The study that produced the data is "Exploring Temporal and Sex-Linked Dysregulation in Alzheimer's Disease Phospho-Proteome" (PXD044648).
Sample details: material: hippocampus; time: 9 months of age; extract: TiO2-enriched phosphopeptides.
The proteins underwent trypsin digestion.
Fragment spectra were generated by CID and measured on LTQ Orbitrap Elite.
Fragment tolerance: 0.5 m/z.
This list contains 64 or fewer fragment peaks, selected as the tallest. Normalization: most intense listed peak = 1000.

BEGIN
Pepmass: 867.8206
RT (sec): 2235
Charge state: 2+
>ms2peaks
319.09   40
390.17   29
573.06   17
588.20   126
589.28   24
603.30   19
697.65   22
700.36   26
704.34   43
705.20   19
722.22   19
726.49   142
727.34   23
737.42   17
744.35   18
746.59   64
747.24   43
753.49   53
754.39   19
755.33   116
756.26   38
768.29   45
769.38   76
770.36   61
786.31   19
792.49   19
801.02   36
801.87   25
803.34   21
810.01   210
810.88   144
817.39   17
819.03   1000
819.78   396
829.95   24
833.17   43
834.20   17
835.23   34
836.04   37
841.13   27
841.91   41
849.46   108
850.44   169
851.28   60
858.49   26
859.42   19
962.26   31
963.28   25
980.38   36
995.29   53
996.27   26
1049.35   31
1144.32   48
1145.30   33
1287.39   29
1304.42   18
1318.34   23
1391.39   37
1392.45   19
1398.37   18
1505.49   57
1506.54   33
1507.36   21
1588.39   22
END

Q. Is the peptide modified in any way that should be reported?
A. Modified: yes (carbamidomethylation on C5 and phosphorylation on S9).

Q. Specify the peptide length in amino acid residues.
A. The peptide has 15 residues.

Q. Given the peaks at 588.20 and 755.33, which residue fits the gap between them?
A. Measured gap 167.13 versus residue mass 167.00: a match to serine (S) with phosphorylation.

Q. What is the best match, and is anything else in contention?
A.
- TQNSC(cam)MEES(ph)PTAGDK, 0.99

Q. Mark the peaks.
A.
y3	319.09
y4	390.17
y6	588.20
y6+i	589.28
b6	722.22
y7	755.33
y7+i	756.26
y14-H3PO4^2	768.29
y8-H3PO4	786.31
prec-H3PO4^2	819.03
b7-H2O	833.17
b7	851.28
b8-H2O	962.26
b8	980.38
y9-H2O	995.29
b9-H3PO4	1049.35
y10	1144.32
y10+i	1145.30
y11-NH3	1287.39
b12-H3PO4	1318.34
y12	1391.39
y12+i	1392.45
b12-H2O	1398.37
y13	1505.49
y13+i	1506.54
b14	1588.39

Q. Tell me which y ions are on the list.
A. y3, y4, y6, y7, y10, y12 and y13.

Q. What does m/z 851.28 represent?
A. The ion b7 accounts for m/z 851.28: the first 7 residues (TQNSCME), charge 1+.